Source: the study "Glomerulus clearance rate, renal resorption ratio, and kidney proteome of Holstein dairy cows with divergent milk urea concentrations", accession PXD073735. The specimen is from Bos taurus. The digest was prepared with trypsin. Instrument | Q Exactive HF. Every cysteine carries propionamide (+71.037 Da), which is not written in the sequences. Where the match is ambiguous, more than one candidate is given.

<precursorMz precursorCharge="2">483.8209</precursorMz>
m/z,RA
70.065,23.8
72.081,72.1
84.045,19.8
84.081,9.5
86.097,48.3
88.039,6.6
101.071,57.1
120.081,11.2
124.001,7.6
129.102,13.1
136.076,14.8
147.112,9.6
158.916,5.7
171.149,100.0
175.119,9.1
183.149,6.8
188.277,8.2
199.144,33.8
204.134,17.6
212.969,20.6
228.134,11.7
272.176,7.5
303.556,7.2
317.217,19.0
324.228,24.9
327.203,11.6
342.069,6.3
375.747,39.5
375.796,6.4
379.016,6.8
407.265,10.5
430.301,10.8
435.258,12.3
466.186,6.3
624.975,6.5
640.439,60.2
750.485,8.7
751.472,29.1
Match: VVQPIILGK [very high, 99%]
Modifications: none | Elemental formula: C46H83N11O11 | Mass error: -0.1 ppm | Share of listed intensity explained: 73% | Backbone bonds with an ion: 6 of 8 | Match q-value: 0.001 | Protein match: Multidrug resistance-associated protein 4 (LOC515333, G3MW12) | Position in protein: 107-115 | Measured neutral mass: 965.627 Da
Annotation: 171.149 = a2, 72.081 = imm V, 640.439 = y6, 101.071 = imm Q, 86.097 = imm L/I, 199.144 = b2, 751.472 = y7-NH3, 324.228 = int PII, 70.065 = imm P, 84.045 = imm Q-NH3, 317.217 = y3, 204.134 = y2, 129.102 = y1-H2O, 228.134 = int VQ, 327.203 = b3, 430.301 = y4, 147.112 = y1, 84.081 = imm K-NH3